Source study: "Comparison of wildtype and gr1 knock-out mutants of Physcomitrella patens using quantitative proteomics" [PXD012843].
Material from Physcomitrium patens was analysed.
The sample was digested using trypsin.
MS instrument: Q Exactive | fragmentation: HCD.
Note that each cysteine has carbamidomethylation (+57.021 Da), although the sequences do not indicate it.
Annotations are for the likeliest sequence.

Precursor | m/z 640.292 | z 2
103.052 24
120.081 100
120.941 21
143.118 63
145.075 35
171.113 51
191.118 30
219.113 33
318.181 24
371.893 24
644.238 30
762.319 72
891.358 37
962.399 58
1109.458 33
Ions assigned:
* 762.319 = y7
* 891.358 = y8 +E
* 962.399 = y9 +A
* 1109.458 = y10 +F
* 171.113 = b2 +AV
* 318.181 = b3 +F
* 143.118 = a2
* 191.118 = internal FA-CO
* 219.113 = internal FA
* 120.081 = immonium F
Possible sequences:
#1 AVFAEGDCGTPR - high
Mods: only the fixed ones
Chemical formula: C53H82N16O19S
Calculated monoisotopic mass: 1278.5663 Da
Backbone bonds with an ion: 4 of 11
Protein: Glucose-6-phosphate isomerase (LOC112278436, A0A2K1IAL8)
Taxon: Physcomitrium patens